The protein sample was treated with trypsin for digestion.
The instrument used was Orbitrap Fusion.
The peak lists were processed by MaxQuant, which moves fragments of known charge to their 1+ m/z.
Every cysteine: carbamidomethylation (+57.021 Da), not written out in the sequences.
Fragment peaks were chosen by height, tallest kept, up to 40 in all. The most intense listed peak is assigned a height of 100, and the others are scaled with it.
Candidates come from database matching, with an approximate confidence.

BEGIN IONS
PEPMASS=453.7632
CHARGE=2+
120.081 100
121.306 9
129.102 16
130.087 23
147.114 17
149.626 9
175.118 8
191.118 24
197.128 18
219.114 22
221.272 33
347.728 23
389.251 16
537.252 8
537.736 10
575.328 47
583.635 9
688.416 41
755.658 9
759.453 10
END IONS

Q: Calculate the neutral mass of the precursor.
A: 905.512 Da; that is (m/z − 1.00728) times 2.

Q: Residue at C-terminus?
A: Arginine, R.

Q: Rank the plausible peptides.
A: FAIWLTR
Assignment confidence: high
Other candidates: none found

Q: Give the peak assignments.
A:
- imm. F, 120.081
- y1, 175.118
- a2, 191.118
- b2, 219.114
- y3, 389.251
- y4, 575.328
- y5, 688.416
- y6, 759.453

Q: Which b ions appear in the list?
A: b2.